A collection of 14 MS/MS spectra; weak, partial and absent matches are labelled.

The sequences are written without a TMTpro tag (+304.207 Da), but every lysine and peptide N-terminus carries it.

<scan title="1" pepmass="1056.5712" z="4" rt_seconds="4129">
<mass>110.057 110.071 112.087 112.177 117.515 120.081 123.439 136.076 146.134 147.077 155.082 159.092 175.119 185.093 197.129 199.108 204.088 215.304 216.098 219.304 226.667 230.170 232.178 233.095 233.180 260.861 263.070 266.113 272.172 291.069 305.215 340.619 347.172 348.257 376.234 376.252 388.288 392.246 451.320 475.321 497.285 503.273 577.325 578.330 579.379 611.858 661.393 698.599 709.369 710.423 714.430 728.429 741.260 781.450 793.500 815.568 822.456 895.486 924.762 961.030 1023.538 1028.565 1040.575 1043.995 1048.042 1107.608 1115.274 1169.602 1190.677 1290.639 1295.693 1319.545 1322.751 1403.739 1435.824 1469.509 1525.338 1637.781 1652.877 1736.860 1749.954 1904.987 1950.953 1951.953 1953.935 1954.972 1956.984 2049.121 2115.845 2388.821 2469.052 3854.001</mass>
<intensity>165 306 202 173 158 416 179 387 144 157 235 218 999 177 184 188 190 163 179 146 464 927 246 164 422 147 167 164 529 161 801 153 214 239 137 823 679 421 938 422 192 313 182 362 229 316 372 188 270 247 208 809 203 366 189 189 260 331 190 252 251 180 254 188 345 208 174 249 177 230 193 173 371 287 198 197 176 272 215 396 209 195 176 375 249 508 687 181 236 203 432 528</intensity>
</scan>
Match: SFLENQKPTSEEITM[Oxidation]IADQLNMEKEVIR isolated at M+1
Conf.: 0.90
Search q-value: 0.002 | Measured neutral mass: 4222.256 Da (M+1 peak)
Marked peaks:
112.087  Imm-R-NH3
120.081  Imm-F
175.119  y1
305.215  whole tag
392.246  b1
728.429  b7++
781.450  b4
895.486  b5
1023.538  b6
1190.677  y7-H2O
1322.751  y8
1435.824  y9
1749.954  y12

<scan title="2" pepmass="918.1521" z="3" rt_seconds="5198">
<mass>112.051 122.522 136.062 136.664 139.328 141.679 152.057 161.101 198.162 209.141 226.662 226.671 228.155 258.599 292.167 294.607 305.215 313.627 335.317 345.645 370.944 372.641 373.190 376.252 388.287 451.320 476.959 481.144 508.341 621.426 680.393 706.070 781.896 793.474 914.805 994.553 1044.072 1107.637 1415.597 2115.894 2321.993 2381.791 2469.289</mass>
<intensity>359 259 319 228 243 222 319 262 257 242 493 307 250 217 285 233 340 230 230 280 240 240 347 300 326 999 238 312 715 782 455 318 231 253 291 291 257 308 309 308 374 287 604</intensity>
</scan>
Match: EVFLSNLEETCPM[Oxidation]TCILGK isolated at M+1
Conf.: 0.90
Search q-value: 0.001 | Measured neutral mass: 2751.434 Da (M+1 peak)
Marked peaks:
305.215  whole tag
451.320  y1
508.341  y2
621.426  y3
680.393  b3
793.474  b4
994.553  b6
1107.637  b7

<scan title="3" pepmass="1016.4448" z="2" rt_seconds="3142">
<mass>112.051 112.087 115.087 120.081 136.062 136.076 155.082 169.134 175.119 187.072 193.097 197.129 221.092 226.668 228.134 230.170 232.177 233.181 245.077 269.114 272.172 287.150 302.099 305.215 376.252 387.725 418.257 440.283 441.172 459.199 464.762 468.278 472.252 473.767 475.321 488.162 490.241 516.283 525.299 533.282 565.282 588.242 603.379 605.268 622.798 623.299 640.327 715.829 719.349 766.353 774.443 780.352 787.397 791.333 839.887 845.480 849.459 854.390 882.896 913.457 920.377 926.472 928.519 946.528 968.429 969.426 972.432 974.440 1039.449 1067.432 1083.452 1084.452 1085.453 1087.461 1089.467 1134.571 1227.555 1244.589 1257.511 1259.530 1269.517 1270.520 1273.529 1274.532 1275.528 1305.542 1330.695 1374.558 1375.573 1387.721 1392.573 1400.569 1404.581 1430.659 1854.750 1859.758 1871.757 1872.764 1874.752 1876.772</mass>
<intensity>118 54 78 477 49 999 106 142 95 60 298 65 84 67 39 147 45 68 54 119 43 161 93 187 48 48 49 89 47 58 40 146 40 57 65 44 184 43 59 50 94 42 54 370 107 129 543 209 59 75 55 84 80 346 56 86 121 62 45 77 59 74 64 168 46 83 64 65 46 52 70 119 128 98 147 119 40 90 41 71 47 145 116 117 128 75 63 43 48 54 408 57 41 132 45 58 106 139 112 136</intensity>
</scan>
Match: YGDFRADDADEFGYS
Conf.: 0.99
Precursor mass error: -3.3 ppm | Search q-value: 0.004 | Measured neutral mass: 2030.875 Da
Marked peaks:
112.087  Imm-R-NH3
120.081  Imm-F
136.076  Imm-Y
269.114  y2
302.099  internal ADD
305.215  whole tag
440.283  a1
468.278  b1
490.241  internal DFRA
525.299  b2
565.282  b7++
622.798  b8++
623.299  b8++ isotope
640.327  b3
715.829  b10++
780.352  b11++
787.397  b4
926.472  b5-NH3
1227.555  b8-NH3
1244.589  b8
1374.558  y12-H2O
1375.573  y12-H2O isotope
1392.573  y12
1430.659  b10

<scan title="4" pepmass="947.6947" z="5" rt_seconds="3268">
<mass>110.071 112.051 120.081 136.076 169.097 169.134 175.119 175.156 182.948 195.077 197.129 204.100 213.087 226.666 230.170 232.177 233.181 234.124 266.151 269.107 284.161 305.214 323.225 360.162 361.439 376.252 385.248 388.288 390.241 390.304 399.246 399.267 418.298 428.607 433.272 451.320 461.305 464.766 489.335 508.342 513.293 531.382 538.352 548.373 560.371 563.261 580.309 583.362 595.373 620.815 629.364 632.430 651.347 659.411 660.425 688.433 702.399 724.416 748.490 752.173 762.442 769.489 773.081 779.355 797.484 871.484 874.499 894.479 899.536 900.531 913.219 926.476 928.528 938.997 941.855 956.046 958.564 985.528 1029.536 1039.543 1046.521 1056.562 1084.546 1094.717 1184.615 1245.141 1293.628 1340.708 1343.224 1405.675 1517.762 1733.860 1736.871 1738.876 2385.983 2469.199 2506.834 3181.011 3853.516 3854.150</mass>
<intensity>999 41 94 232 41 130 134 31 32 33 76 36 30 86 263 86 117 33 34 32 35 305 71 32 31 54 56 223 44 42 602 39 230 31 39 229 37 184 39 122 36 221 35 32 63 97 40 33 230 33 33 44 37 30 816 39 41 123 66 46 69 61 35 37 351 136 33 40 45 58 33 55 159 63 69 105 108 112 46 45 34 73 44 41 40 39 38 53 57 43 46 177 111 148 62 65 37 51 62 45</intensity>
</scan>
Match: ILEHMPVSNQKPDTDEAEDPEKM[Oxidation]LANFESGK isolated at M+2
Conf.: 0.50
Next best: ILEHMPVSN[Deamidated]QKPDTDEAEDPEKM[Oxidation]LANFESGK isolated at M+1 (0.30); ILEHMPVSNQ[Deamidated]KPDTDEAEDPEKM[Oxidation]LANFESGK isolated at M+1 (0.05)
Deamidation and a 13C precursor both add about 1 Da.
Measured neutral mass: 4733.437 Da (M+2 peak)
Marked peaks under the best match:
110.071  Imm-H
120.081  Imm-F
169.134  internal PV-CO
197.129  internal PV
213.087  internal PD
266.151  internal PVS-H2O
269.107  internal HM
284.161  internal PVS
305.214  whole tag
390.241  b4-H2O++
390.304  a1
399.246  b4++
418.298  b1
451.320  y1
464.766  b5++
508.342  y2
513.293  b6++
531.382  b2
595.373  y3
629.364  b11+++
632.430  a3
660.425  b3
724.416  y4
762.442  internal SNQK
769.489  a4
797.484  b4
871.484  y5
900.531  a5
928.528  b5
958.564  internal PVSNQK
985.528  y6
1039.543  y7-NH3
1056.562  y7

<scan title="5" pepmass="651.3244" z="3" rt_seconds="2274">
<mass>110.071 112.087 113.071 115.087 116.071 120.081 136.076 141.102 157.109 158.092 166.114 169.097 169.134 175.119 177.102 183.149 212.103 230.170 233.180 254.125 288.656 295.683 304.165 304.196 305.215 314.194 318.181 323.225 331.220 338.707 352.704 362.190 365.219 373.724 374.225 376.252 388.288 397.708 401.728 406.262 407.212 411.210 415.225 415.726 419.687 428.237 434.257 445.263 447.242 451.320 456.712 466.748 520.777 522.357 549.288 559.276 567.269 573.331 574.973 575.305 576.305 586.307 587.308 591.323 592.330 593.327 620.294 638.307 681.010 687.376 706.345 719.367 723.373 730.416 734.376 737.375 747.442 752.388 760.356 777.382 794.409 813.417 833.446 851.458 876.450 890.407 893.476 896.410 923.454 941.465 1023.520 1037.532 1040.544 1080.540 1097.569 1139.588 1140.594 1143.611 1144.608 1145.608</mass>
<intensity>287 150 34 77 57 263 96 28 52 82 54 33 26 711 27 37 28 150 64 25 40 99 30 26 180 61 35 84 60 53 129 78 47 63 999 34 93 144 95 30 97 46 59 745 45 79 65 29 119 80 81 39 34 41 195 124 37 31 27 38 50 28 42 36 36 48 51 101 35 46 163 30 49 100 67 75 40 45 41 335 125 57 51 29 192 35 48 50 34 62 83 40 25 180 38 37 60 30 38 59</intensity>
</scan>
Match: ERNC[Trioxidation]GFVAFMNRR
Conf.: 0.90
Precursor mass error: +1.9 ppm | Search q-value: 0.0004 | Measured neutral mass: 1950.951 Da
Marked peaks:
112.087  Imm-R-NH3
120.081  Imm-F
157.109  y1-H2O
158.092  y1-NH3
166.114  y2++
175.119  y1
288.656  y4++
295.683  b2++
304.165  internal GFV
305.215  whole tag
314.194  y2-NH3
318.181  internal FVA
331.220  y2
352.704  b3++
362.190  y5++
397.708  y6++
406.262  a1
419.687  b4-NH3++
428.237  y3-NH3
434.257  b1
445.263  y3
447.242  y7++
456.712  b5++
520.777  y8++
549.288  y9++
559.276  y4-NH3
573.331  b2-NH3
576.305  y4
687.376  b3-NH3
706.345  y5-NH3
723.373  y5
777.382  y6-NH3
794.409  y6
876.450  y7-NH3
893.476  y7
1023.520  y8-NH3
1040.544  y8
1080.540  y9-NH3
1097.569  y9

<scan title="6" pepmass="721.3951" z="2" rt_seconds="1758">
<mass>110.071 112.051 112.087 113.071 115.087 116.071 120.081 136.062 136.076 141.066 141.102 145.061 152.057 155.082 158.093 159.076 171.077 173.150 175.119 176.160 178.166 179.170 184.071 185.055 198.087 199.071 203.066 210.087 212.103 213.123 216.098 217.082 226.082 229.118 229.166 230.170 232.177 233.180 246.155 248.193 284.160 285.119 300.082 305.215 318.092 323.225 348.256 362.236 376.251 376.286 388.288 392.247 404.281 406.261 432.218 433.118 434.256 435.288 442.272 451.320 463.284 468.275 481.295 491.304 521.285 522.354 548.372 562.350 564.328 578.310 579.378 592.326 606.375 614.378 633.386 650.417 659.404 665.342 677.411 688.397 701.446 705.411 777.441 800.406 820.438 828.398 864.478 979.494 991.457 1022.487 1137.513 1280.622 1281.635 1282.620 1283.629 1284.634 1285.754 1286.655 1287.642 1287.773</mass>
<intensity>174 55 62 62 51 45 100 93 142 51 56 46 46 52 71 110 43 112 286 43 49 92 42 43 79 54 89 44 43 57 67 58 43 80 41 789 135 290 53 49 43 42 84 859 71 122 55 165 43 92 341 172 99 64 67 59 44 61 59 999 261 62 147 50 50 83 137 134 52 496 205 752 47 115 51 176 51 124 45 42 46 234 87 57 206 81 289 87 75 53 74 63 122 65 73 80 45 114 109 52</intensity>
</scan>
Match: GTN[Deamidated]SYYK
Conf.: 0.99
Precursor mass error: +0.7 ppm | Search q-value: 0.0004 | Measured neutral mass: 1440.776 Da
Marked peaks:
136.076  Imm-Y
305.215  whole tag
362.236  b1
435.288  a2
451.320  y1
463.284  b2
578.310  b3
614.378  y2
665.342  b4
777.441  y3
800.406  a5
828.398  b5
864.478  y4
979.494  y5
991.457  b6

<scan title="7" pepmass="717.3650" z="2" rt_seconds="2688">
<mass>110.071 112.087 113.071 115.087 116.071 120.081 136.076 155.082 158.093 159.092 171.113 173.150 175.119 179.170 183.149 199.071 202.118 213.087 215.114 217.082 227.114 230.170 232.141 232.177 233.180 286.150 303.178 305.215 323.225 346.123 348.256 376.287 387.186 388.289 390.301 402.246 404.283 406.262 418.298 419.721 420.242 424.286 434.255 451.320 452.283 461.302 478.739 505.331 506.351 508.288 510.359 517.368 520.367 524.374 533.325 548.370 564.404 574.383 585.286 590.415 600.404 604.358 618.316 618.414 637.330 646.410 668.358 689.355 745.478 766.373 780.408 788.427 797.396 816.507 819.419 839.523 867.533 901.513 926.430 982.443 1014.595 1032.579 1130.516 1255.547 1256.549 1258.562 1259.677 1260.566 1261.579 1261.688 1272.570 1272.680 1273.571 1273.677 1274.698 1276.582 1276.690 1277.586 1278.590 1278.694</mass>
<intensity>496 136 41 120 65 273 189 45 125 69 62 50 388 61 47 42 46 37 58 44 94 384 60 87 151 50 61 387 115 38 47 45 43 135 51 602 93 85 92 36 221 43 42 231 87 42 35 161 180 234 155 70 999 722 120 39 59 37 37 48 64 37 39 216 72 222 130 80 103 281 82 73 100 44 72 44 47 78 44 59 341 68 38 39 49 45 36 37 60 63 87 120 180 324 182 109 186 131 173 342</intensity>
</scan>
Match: FTDEESRVF
Conf.: 0.65
Measured neutral mass: 1432.715 Da
Marked peaks:
112.087  Imm-R-NH3
120.081  Imm-F
305.215  whole tag
424.286  a1
452.283  b1
508.288  y4
585.286  b7++
637.330  y5
668.358  b3
766.373  y6
797.396  b4
982.443  y8

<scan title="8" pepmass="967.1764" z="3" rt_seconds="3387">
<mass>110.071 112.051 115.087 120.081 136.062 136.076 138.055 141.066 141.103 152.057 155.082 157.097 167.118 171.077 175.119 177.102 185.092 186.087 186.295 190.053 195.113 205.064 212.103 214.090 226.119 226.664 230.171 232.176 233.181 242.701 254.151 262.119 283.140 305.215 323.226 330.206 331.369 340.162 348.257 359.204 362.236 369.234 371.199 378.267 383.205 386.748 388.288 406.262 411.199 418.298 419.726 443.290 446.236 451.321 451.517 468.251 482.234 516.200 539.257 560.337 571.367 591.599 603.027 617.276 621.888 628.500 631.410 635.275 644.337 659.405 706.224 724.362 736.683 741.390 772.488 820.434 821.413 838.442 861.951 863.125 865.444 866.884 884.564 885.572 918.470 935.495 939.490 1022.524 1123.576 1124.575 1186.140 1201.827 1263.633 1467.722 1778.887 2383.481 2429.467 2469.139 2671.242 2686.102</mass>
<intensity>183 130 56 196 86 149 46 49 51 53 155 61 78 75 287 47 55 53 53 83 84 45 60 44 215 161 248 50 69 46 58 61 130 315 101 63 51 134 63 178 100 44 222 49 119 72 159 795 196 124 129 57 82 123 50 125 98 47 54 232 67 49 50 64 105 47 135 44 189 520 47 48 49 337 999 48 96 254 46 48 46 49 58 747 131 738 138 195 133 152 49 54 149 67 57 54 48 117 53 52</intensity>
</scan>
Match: TPGVLLPGAGGAAGFGM[Oxidation]TSPPPPTSPSR isolated at M+2
Conf.: 0.95
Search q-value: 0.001 | Measured neutral mass: 2898.507 Da (M+2 peak)
Marked peaks:
120.081  Imm-F
155.082  internal PG
157.097  internal GV
167.118  internal PP-CO
175.119  y1
185.092  internal SP
186.087  internal GAG
195.113  internal PP
205.064  internal GM[Oxidation]
226.119  internal PGA
254.151  internal PGV
262.119  internal GFG
283.140  internal PGAG
305.215  whole tag
340.162  internal PGAGG
359.204  y3
371.199  y7++
378.267  a1
406.262  b1
411.199  internal PGAGGA
419.726  y8++
446.236  y4
468.251  y9++
560.337  b3
631.410  a4
644.337  y6
659.405  b4
724.362  y7-NH3
741.390  y7
772.488  b5
820.434  y8-H2O
821.413  y8-NH3
838.442  y8
885.572  b6
918.470  y9-NH3
935.495  y9
1022.524  y10
1123.576  y11
1124.575  y11 isotope
1263.633  y13-CH4SO
1467.722  y15-CH4SO

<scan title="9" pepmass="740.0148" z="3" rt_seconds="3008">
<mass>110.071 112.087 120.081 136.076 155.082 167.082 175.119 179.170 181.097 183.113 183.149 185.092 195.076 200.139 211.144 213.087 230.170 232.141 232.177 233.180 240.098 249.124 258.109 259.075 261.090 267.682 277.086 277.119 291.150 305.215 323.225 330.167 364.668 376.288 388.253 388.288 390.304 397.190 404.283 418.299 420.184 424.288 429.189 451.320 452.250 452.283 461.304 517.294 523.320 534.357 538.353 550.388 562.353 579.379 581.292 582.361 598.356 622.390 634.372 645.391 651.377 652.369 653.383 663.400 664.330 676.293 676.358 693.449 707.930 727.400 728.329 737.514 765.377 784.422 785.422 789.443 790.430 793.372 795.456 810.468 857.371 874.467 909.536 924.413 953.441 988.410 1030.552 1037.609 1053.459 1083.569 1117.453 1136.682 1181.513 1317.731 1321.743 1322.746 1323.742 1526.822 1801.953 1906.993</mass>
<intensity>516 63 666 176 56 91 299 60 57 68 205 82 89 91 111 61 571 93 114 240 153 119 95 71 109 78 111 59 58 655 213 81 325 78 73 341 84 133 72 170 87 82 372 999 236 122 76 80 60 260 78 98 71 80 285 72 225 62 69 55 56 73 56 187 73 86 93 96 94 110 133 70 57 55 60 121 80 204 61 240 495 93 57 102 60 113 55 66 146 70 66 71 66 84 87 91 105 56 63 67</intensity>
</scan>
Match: M[Dioxidation]EMEMEQVFEM[Oxidation]K
Conf.: 0.60
Next best: MEM[Dioxidation]EMEQVFEM[Oxidation]K (0.30)
Localization is not certain.
Measured neutral mass: 2217.023 Da
Marked peaks under the best match:
120.081  Imm-F
305.215  whole tag
451.320  y1
534.357  y2-CH4SO
598.356  y2
663.400  y3-CH4SO
727.400  y3
728.329  b3
810.468  y4-CH4SO
857.371  b4
874.467  y4
909.536  y5-CH4SO
988.410  b5
1117.453  b6

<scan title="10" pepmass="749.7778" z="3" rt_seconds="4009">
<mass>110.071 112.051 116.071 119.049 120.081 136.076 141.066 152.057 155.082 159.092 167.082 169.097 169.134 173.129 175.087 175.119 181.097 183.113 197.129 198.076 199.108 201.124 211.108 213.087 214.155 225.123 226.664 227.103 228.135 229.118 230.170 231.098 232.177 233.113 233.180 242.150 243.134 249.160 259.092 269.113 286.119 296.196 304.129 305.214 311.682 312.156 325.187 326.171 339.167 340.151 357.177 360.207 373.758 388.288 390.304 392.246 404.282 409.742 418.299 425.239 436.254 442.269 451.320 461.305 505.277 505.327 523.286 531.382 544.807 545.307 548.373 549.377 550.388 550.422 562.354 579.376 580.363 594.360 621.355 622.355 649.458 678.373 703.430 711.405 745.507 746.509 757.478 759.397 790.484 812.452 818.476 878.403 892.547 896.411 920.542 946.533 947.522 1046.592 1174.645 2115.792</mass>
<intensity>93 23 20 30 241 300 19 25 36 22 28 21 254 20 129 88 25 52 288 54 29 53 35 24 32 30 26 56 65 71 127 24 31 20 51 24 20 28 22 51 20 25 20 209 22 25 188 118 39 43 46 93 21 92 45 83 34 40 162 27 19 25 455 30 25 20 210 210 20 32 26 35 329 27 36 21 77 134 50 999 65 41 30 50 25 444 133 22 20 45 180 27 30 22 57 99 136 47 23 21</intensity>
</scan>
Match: SMVPVQ[Deamidated]VQLDVPVVK
Conf.: 0.95
Precursor mass error: -4.0 ppm | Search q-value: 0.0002 | Measured neutral mass: 2246.312 Da
Marked peaks:
296.196  internal VPV
305.214  whole tag
312.156  internal DVP
326.171  internal PVQ[Deamidated]
357.177  internal Q[Deamidated]VQ
373.758  y4++
392.246  b1
425.239  internal VPVQ[Deamidated]
451.320  y1
505.277  b2-H2O
523.286  b2
550.388  y2
594.360  a3
622.355  b3
649.458  y3
746.509  y4
790.484  a5
818.476  b5
947.522  b6
1046.592  b7
1174.645  b8

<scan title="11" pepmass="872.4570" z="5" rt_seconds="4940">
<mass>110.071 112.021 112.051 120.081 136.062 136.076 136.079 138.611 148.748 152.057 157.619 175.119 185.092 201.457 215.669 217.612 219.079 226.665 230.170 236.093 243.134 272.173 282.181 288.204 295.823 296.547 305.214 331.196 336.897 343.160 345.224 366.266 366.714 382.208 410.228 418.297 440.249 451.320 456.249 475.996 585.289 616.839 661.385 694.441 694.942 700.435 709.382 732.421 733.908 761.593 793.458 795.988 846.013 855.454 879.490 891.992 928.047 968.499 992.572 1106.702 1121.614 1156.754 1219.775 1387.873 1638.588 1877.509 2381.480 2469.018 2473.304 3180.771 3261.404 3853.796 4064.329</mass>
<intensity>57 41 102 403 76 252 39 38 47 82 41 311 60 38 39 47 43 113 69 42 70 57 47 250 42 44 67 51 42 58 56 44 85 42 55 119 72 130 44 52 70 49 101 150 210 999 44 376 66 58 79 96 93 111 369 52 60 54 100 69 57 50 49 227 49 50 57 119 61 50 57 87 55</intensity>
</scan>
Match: INEAFIEM[Oxidation]ATTEDAQAAVDYYTTTPALVFGKPVR isolated at M+1
Conf.: 0.85
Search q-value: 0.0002 | Measured neutral mass: 4357.249 Da (M+1 peak)
Marked peaks:
120.081  Imm-F
136.076  Imm-Y
175.119  y1
282.181  internal PAL
305.214  whole tag
418.297  b1
661.385  b3
694.441  y10++
694.942  y10++ isotope
732.421  b4
846.013  y13++
879.490  b5
992.572  b6
1106.702  y7
1121.614  b7
1219.775  y8
1387.873  y10

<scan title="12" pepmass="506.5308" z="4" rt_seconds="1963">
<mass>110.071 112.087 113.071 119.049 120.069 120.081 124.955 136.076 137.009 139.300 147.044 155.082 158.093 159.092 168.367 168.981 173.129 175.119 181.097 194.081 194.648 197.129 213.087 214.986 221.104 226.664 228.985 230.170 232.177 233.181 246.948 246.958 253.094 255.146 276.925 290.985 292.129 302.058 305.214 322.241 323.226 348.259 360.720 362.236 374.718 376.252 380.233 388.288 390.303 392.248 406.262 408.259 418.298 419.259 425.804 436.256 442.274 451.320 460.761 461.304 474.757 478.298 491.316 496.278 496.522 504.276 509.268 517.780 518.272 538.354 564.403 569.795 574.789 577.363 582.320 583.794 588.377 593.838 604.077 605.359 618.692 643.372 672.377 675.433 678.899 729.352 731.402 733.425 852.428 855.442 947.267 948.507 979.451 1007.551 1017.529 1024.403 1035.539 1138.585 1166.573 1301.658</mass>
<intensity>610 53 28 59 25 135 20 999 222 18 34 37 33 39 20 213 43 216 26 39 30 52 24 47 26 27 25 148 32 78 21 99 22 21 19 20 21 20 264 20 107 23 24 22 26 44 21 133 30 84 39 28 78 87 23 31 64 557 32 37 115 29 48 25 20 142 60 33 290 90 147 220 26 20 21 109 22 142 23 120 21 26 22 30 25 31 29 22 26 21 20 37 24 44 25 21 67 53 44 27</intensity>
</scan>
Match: SRAEAESMYQIK isolated at M+2
Conf.: 0.99
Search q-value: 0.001 | Measured neutral mass: 2022.094 Da (M+2 peak)
Marked peaks:
112.087  Imm-R-NH3
136.076  Imm-Y
305.214  whole tag
374.718  b4++
392.248  b1
451.320  y1
474.757  b6++
509.268  b7-H2O++
518.272  b7++
564.403  y2
574.789  b8-H2O++
583.794  b8++
675.433  y3-NH3
729.352  b10++
731.402  b4-NH3
948.507  b6
1017.529  b7-H2O
1035.539  b7
1138.585  a8
1166.573  b8

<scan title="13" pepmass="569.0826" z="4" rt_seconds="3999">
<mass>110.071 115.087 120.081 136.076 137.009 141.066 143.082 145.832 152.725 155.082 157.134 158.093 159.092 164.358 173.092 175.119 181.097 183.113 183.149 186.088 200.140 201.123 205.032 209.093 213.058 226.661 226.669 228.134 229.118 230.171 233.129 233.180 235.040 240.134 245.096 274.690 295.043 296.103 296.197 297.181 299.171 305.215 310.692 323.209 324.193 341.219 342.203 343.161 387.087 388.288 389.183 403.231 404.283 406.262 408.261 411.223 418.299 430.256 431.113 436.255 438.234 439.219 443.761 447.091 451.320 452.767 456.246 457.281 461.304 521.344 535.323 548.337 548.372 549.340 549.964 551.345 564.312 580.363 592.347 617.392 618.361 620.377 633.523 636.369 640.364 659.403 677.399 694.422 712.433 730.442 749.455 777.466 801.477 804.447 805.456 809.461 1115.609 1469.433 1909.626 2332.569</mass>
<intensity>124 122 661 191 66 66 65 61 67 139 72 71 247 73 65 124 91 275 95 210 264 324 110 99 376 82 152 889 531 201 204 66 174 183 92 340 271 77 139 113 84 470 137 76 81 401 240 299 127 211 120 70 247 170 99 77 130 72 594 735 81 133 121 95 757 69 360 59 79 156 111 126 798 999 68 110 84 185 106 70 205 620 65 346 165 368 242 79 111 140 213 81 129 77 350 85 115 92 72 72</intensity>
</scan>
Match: no peptide assigned
Measured neutral mass: 2272.301 Da

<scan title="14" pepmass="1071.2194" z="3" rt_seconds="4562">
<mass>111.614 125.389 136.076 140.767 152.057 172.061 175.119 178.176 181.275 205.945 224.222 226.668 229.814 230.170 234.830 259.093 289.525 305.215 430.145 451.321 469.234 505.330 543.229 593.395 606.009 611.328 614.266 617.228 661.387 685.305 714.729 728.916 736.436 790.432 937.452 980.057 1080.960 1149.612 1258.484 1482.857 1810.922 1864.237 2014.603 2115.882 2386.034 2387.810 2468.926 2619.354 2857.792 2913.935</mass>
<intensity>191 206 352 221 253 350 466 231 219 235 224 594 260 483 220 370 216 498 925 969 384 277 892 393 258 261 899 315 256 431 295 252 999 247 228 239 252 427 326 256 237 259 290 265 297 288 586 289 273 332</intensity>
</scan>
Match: DIQEM[Oxidation]LVQNVFLTGGNTMYPGMK isolated at M+1
Conf.: 0.70
Next best: DIQEM[Oxidation]LVQNVFLTGGN[Deamidated]TMYPGMK (0.10); DIQEM[Oxidation]LVQN[Deamidated]VFLTGGNTMYPGMK (0.10)
Deamidation and a 13C precursor both add about 1 Da.
Measured neutral mass: 3210.636 Da (M+1 peak)
Marked peaks under the best match:
136.076  Imm-Y
305.215  whole tag
451.321  y1
505.330  a2
661.387  b3
736.436  y4
790.432  b4
937.452  b5
1149.612  b7

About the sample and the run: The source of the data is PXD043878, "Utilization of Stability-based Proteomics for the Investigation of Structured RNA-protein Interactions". Sample from Homo sapiens. Sample details: strain: LNCaP; material: nuclear lysate. The protein sample was treated with trypsin for digestion. Which instrument and fragmentation? Orbitrap Exploris 480 and HCD.